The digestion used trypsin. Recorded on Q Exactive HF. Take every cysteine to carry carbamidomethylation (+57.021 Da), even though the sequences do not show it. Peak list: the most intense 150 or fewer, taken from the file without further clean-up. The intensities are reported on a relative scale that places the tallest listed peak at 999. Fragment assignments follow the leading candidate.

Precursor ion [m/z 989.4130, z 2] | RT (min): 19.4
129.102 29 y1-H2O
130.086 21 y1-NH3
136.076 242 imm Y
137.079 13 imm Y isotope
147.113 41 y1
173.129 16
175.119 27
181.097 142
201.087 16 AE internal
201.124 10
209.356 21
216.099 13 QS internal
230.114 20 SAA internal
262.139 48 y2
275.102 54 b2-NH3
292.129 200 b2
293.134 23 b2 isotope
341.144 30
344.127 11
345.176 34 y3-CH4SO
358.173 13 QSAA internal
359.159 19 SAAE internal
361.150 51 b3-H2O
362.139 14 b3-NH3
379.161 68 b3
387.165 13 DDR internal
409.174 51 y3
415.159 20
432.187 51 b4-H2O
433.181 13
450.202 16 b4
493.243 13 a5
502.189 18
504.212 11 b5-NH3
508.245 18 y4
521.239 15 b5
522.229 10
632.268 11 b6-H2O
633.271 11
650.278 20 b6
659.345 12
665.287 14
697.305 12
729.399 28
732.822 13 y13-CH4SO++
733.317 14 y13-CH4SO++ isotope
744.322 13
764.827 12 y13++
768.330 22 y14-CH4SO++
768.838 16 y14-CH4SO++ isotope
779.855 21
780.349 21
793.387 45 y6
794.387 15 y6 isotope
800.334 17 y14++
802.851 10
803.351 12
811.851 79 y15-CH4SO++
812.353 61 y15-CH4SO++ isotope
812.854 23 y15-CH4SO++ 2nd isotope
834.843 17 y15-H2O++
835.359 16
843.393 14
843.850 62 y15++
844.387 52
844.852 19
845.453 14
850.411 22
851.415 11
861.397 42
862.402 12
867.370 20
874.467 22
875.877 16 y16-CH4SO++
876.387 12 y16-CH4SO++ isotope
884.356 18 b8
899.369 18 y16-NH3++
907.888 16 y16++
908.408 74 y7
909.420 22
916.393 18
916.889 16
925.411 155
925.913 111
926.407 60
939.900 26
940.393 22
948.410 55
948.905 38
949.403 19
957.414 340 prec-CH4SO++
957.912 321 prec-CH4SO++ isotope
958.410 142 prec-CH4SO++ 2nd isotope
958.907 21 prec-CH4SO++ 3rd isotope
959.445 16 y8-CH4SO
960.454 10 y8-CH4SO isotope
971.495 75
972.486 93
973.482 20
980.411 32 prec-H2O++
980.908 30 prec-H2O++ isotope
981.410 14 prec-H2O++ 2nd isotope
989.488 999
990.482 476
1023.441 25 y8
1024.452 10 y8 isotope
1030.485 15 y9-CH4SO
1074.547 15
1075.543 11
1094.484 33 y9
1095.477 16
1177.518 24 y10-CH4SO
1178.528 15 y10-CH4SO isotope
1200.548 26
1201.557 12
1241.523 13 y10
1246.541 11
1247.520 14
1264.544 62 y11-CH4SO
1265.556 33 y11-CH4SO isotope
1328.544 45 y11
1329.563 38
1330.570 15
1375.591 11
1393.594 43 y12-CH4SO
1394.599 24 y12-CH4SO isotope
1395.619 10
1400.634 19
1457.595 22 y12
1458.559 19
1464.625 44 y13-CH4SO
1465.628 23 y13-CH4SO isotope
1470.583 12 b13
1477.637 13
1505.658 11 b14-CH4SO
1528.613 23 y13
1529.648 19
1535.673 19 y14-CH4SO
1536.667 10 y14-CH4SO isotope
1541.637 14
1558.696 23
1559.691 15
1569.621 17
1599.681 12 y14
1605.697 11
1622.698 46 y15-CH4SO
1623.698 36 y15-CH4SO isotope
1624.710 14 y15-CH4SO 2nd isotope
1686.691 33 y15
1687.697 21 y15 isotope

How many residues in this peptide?
17 residues in total.

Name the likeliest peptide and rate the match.
YQSAAESM[Oxidation]ADDREVM[Oxidation]DK
Certainty: secure